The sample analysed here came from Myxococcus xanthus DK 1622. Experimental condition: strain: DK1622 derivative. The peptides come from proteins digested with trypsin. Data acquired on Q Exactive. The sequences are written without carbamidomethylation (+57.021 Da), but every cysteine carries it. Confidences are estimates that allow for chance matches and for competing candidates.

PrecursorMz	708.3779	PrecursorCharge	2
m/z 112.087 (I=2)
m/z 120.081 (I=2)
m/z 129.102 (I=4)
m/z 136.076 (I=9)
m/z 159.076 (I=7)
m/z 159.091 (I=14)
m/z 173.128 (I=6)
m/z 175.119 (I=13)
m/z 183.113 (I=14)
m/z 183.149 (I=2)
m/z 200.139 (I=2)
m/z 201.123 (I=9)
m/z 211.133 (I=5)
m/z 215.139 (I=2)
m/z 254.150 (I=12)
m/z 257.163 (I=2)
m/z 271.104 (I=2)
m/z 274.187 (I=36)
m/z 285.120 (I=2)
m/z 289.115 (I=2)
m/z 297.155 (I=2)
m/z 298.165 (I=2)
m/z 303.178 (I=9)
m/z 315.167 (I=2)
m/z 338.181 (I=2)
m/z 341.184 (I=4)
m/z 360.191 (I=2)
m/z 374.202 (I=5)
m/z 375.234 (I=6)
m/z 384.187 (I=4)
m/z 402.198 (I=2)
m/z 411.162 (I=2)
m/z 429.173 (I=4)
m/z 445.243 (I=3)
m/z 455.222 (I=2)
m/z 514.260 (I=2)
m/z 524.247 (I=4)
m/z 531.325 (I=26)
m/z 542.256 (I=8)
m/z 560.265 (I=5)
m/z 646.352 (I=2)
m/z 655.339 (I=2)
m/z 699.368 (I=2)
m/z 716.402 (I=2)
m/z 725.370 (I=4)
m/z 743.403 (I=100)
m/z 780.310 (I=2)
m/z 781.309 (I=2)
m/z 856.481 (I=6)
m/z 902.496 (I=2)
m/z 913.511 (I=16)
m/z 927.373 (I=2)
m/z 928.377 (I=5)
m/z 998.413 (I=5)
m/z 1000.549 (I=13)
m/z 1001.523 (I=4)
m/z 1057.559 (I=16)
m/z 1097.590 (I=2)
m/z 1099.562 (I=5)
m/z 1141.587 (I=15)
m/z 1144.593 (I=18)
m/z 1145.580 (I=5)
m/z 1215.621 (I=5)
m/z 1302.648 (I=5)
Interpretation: LSASGSGIPDGVTVR [99%]
Chemical formula: C59H102N18O22; Theoretical neutral mass: 1414.7416 Da; Precursor mass error: -0.3 ppm; Intensity explained: 70%; Bond coverage: 13 of 14; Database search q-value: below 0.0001; Source protein: Ig-like domain-containing protein (MXAN_4439, Q1D413); Location: 606-620; Taxon: Myxococcus xanthus
Fragment matches: 112.087: R-NH3 immonium, 159.076: internal-SA, 173.128: a(2), 175.119: y(1), 183.113: b(2)-H2O, 201.123: b(2), 254.150: b(3)-H2O, 257.163: y(2)-NH3, 274.187: y(2), 289.115: internal-SGSG, 315.167: internal-GSGI, 341.184: b(4)-H2O, 375.234: y(3), 531.325: y(5), 542.256: b(7)-H2O, 560.265: b(7), 646.352: y(6), 655.339: b(8)-H2O, 699.368: parent-H2O^2, 743.403: y(7), 856.481: y(8), 913.511: y(9), 1000.549: y(10), 1057.559: y(11), 1144.593: y(12), 1215.621: y(13), 1302.648: y(14)